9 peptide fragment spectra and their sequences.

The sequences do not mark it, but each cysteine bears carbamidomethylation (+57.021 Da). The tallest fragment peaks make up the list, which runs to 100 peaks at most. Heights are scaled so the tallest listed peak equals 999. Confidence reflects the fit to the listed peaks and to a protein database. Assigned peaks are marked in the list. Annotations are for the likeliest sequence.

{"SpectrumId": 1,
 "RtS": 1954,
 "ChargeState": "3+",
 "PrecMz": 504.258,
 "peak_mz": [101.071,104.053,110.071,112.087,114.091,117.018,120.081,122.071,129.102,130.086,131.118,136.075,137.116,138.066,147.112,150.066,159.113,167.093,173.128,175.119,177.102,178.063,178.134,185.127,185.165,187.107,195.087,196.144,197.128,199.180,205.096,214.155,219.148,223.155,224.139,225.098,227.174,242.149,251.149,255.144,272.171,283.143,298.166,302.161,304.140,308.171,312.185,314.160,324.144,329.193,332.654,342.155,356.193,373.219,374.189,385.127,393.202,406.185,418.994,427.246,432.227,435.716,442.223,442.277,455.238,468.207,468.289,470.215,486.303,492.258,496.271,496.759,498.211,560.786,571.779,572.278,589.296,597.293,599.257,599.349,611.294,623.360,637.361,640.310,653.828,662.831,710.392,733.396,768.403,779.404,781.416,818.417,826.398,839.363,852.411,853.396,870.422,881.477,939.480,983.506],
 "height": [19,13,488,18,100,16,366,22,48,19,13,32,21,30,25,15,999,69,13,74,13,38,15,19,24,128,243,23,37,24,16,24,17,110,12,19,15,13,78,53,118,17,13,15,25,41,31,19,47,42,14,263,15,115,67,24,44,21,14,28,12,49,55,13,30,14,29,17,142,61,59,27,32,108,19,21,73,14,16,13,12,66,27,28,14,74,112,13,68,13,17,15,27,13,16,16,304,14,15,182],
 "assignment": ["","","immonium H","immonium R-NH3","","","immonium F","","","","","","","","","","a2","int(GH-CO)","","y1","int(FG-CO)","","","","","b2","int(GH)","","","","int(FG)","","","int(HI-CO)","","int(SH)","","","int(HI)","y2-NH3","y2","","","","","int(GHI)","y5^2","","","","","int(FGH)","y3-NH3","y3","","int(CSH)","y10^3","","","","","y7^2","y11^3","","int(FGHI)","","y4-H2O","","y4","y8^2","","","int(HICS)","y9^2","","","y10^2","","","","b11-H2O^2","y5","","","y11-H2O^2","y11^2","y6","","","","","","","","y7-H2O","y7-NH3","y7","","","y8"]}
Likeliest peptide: SVFGHICSHLTPR
ID confidence: secure
Also possible: -
Chemical formula: C66H103N21O18S
Theoretical neutral mass: 1509.7511 Da
Measured neutral mass: 1509.752 Da

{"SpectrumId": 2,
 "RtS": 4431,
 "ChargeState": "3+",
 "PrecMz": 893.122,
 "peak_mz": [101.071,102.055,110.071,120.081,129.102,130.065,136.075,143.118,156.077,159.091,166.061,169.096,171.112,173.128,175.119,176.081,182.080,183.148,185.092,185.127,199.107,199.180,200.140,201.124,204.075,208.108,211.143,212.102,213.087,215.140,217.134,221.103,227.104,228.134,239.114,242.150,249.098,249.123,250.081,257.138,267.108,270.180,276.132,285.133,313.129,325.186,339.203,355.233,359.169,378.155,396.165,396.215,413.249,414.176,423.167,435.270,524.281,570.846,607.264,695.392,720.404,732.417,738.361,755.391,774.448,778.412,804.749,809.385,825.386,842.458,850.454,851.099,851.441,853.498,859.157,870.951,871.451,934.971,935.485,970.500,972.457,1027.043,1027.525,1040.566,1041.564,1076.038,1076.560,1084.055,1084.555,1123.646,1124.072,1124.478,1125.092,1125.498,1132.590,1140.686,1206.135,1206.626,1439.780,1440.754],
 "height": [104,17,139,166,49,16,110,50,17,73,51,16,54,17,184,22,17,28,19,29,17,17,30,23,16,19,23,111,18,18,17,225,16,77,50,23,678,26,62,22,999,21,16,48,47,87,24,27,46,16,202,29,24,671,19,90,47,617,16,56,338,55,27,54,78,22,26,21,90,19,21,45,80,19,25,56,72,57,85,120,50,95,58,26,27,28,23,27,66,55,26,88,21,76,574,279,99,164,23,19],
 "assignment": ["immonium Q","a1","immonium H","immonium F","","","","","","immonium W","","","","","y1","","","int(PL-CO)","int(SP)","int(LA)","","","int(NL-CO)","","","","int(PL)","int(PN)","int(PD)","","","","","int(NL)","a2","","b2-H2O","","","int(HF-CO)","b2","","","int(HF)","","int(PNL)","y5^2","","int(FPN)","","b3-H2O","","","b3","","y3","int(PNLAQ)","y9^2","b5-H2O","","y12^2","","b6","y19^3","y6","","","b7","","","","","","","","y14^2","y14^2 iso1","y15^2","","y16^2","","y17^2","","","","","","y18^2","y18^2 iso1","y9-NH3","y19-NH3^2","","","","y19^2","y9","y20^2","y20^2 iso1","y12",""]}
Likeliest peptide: EHFPNLAQWDSPDPLRPLEFLR
ID confidence: secure
Also possible: -
Chemical formula: C124H181N33O34
Theoretical neutral mass: 2676.3449 Da
Measured neutral mass: 2676.344 Da

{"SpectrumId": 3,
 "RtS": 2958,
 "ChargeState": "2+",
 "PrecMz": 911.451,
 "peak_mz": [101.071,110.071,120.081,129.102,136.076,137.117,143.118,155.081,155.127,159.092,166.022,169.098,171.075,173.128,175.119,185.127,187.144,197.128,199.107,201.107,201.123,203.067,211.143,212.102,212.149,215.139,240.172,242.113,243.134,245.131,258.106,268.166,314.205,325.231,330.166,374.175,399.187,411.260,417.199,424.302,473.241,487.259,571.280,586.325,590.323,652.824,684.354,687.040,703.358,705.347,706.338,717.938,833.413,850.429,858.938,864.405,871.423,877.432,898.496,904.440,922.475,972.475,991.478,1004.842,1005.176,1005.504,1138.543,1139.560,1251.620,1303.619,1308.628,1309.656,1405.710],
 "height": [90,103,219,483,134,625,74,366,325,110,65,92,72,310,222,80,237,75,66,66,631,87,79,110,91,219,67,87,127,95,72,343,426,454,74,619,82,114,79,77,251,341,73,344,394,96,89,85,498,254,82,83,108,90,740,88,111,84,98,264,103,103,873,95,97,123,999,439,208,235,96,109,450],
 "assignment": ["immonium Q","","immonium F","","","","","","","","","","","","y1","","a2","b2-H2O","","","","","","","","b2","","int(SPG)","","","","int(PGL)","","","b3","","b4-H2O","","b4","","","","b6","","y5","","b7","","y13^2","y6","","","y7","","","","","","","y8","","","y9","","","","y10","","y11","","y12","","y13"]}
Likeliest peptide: LTDSPGLFSAQDTSLNR
ID confidence: secure
Also possible: -
Chemical formula: C77H124N22O29
Theoretical neutral mass: 1820.8905 Da
Measured neutral mass: 1820.887 Da

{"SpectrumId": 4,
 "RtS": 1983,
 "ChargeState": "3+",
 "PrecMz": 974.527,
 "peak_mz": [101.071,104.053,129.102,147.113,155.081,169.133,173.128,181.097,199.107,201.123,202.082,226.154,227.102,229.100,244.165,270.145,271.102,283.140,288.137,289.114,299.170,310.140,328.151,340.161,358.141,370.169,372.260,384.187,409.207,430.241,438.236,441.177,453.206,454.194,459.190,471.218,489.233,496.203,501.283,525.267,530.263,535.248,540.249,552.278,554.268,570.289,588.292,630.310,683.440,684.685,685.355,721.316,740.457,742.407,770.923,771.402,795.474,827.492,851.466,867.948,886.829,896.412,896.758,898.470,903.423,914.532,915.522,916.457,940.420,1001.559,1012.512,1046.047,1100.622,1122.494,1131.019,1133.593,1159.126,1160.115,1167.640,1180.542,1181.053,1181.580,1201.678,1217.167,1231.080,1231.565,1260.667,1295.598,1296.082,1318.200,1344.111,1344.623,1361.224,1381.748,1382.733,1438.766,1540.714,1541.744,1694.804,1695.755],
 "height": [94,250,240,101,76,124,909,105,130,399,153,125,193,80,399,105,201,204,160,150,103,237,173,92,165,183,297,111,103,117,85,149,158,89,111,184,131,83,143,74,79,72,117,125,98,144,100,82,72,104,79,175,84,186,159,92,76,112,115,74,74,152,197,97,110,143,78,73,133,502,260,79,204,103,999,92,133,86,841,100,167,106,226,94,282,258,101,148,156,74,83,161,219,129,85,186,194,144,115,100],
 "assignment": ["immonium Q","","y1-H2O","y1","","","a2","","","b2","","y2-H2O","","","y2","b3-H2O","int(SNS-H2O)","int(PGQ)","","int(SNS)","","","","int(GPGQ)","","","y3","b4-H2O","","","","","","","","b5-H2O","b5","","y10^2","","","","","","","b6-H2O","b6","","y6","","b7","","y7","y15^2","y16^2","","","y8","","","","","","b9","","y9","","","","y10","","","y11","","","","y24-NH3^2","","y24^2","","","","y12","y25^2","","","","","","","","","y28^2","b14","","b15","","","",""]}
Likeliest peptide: TVSNSVPGRPVSSLGPGQTVSSSGPTIKPK
ID confidence: secure
Also possible: -
Chemical formula: C125H213N37O43
Theoretical neutral mass: 2920.5618 Da
Measured neutral mass: 2920.559 Da

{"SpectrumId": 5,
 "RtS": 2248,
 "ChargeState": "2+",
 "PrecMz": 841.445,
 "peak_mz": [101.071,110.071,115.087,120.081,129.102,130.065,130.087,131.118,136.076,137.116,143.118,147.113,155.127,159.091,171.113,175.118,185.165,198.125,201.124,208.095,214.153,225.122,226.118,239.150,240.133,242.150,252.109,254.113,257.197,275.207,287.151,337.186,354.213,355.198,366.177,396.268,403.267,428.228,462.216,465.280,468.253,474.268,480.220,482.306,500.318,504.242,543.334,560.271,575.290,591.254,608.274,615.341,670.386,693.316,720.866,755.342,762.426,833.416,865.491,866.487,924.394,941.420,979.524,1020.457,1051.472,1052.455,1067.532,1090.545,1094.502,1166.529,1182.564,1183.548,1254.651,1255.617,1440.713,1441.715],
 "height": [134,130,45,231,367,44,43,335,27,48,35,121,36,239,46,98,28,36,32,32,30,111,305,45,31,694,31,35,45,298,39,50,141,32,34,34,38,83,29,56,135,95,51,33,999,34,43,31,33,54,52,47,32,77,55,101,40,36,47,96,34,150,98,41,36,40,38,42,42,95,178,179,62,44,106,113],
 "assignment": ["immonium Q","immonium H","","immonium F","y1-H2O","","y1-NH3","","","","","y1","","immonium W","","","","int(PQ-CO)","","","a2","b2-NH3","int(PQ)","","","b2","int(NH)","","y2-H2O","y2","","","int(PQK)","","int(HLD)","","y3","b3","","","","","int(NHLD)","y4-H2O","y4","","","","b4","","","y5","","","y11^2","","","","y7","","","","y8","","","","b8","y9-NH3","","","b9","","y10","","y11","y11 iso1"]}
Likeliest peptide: LQWFQNHLDPQKK
ID confidence: secure
Also possible: -
Chemical formula: C78H116N22O20
Theoretical neutral mass: 1680.8736 Da
Measured neutral mass: 1680.875 Da

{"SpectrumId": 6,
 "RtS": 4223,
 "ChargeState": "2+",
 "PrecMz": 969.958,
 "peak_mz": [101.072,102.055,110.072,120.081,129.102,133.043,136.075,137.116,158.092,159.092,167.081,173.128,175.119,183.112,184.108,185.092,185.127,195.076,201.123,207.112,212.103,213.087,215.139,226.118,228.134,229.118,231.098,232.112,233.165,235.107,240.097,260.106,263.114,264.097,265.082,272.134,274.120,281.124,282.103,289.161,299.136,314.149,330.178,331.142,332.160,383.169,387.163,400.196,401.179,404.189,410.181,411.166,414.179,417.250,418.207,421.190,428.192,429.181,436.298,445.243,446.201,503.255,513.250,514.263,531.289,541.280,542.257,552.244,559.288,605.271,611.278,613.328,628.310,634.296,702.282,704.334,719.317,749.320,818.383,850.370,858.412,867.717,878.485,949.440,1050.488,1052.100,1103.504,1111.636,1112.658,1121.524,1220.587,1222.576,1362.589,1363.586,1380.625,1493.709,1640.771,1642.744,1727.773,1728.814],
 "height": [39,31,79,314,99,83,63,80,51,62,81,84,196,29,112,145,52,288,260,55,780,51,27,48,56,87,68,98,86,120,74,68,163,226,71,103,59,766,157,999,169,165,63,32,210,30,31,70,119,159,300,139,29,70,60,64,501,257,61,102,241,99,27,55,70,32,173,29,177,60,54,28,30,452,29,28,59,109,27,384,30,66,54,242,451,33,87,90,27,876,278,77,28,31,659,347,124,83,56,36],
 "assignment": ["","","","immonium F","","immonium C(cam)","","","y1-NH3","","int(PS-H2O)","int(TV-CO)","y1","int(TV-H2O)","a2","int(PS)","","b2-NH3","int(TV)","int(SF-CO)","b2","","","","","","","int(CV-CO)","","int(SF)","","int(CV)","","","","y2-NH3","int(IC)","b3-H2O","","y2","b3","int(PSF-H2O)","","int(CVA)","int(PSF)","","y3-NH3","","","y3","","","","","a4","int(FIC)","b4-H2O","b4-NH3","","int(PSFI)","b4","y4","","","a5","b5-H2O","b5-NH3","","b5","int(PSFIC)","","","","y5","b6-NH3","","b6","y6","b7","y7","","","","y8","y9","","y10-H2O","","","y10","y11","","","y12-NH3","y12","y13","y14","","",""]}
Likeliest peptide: NPSFICVATVTDMVDNR
ID confidence: secure
Also possible: -
Chemical formula: C81H131N23O28S2
Theoretical neutral mass: 1937.8975 Da
Measured neutral mass: 1937.901 Da

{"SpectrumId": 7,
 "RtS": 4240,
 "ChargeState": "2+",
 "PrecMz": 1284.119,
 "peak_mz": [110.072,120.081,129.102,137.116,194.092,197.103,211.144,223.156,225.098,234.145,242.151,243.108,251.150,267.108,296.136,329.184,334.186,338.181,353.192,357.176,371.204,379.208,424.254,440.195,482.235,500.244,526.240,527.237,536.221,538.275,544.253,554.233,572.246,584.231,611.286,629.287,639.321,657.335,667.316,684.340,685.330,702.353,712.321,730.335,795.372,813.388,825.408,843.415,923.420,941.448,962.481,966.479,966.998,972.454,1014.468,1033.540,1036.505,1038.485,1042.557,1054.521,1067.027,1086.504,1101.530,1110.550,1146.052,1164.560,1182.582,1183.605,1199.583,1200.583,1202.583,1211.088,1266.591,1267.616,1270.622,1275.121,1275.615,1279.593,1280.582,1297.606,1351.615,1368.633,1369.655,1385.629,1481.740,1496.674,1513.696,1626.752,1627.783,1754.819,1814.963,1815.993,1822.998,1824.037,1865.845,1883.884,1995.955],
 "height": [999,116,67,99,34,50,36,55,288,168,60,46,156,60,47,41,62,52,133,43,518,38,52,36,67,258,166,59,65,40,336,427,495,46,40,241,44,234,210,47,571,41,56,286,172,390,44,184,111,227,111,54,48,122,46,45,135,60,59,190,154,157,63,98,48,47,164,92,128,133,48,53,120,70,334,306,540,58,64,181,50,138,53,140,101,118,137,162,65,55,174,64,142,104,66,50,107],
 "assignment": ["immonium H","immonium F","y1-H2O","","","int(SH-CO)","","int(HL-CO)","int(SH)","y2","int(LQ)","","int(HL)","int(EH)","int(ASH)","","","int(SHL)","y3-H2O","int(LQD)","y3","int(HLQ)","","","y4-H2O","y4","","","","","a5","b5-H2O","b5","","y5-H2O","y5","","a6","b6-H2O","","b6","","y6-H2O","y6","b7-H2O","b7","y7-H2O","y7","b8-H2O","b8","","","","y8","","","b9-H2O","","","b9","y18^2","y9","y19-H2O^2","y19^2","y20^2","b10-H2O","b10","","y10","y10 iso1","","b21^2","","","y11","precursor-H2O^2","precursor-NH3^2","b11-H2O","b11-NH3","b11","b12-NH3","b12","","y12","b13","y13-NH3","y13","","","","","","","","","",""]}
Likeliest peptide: EFASHLQQLQDALNELTEEHSK
ID confidence: secure
Also possible: -
Chemical formula: C110H171N31O40
Theoretical neutral mass: 2566.2300 Da
Measured neutral mass: 2566.223 Da

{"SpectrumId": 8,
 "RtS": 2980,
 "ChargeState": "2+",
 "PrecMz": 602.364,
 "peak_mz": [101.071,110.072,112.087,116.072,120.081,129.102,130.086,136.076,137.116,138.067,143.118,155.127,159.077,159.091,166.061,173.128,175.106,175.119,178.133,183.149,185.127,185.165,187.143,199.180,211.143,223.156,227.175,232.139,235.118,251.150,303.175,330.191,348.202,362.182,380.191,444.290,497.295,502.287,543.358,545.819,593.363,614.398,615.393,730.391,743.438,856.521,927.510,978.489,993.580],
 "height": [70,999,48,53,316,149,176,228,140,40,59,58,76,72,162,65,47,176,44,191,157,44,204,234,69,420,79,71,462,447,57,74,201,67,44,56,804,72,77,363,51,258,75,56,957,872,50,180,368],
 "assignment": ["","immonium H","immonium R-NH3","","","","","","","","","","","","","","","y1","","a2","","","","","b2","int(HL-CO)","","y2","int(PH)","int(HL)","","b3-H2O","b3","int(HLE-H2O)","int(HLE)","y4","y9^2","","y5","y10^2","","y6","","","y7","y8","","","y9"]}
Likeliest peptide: LPHLEAVVIGR
ID confidence: secure
Also possible: -
Chemical formula: C55H94N16O14
Theoretical neutral mass: 1202.7135 Da
Measured neutral mass: 1202.713 Da

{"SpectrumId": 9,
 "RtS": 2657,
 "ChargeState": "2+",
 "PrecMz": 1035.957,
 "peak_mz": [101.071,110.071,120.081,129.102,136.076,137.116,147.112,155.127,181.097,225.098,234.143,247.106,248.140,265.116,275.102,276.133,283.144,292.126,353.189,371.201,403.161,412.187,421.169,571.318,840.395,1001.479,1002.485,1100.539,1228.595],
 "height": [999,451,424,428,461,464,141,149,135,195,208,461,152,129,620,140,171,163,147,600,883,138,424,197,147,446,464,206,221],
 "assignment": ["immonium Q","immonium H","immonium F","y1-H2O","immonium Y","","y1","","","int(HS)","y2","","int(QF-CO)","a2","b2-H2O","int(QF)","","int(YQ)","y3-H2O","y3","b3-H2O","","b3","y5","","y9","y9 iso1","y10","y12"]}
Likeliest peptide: EYQFCDGAVSDDLSIHSK
ID confidence: probable
Also possible: -
Chemical formula: C88H131N23O33S
Theoretical neutral mass: 2069.9000 Da
Measured neutral mass: 2069.899 Da

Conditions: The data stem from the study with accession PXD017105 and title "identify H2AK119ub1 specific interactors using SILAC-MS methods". This one is from Homo sapiens. The protease used was trypsin. Instrument and fragmentation method: Q Exactive, HCD.